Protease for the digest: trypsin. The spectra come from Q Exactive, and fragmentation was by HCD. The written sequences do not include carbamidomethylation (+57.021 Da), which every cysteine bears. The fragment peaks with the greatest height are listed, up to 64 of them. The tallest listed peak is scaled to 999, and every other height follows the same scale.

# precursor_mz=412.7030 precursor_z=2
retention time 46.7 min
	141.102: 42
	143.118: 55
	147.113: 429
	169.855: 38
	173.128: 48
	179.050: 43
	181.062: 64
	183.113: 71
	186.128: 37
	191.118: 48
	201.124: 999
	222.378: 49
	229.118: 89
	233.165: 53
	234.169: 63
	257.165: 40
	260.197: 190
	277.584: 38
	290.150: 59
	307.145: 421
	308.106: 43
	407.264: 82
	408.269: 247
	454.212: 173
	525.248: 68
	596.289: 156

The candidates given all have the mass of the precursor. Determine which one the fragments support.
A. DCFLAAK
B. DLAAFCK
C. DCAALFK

B
Matching b and y ions: 1 for A, 6 for B and 2 for C.

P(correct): 99%
Fragment assignments:
147.11,y1 +K
307.15,y2 +C
454.21,y3 +F
525.25,y4 +A
596.29,y5 +A
229.12,b2 +DL
201.12,a2
290.15,int. AAF
308.11,int. FC